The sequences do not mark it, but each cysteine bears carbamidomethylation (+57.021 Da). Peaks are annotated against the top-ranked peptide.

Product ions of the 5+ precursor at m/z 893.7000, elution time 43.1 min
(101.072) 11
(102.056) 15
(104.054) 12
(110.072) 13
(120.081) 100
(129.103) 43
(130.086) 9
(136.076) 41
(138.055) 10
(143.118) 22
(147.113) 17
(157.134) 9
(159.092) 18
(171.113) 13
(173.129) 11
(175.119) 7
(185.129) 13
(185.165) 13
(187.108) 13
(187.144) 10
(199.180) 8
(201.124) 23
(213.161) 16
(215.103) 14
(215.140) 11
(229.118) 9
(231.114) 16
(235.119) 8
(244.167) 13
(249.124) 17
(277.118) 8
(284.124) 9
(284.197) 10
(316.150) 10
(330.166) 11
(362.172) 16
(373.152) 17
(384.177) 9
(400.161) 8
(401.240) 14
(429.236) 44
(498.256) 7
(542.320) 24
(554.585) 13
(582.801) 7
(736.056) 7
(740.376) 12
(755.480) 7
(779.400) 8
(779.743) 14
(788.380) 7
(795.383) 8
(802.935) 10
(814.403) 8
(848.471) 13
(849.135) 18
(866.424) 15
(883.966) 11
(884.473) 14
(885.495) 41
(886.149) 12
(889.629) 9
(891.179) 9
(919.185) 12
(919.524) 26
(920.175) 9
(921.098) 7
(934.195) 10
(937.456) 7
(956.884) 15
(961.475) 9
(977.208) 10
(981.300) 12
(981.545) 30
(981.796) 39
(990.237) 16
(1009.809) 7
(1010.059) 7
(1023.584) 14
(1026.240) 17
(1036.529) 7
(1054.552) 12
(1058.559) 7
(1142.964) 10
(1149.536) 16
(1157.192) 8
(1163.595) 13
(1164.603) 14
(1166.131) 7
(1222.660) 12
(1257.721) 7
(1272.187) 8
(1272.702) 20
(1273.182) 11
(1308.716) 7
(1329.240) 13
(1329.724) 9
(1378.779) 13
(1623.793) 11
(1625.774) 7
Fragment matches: 102.056 imm E, 120.081 imm F, 129.103 y(1)-H2O, 130.086 y(1)-NH3, 136.076 imm Y, 147.113 y(1), 159.092 imm W, 187.144 a(2), 215.140 b(2), 316.150 internal TDV, 330.166 b(3), 401.240 a(4), 429.236 b(4), 498.256 internal PSEAI, 542.320 b(5), 814.403 y(7)-NH3, 848.471 y(21)+++, 919.185 y(23)+++, 919.524 y(23)+++ iso1, 956.884 y(24)+++, 961.475 y(8)-NH3, 1023.584 y(26)+++, 1222.660 y(20)++, 1272.187 y(21)++, 1378.779 y(36)+++
Match: ITDVIPSEAINELTVLVLVNTIYFKGLWKSKFSPENTRK picked at isotope +1
Estimated probability: 0.30
Not ruled out: ITDVIPSEAINELTVLVLVN[+0.9840]TIYFKGLWKSKFSPENTRK [0.25]; ITDVIPSEAINELTVLVLVNTIYFKGLWKSKFSPEN[+0.9840]TRK [0.20]; ITDVIPSEAIN[+0.9840]ELTVLVLVNTIYFKGLWKSKFSPENTRK [0.10]
Taxon: Homo sapiens

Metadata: Sample: Homo sapiens. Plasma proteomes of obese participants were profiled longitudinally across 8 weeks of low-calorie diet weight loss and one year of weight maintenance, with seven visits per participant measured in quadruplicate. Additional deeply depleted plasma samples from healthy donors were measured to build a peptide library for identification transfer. Conditions of this sample: material: blood plasma; clinical group: obesity; extract: undepleted plasma digest. enzyme=trypsin. Fragmented using HCD.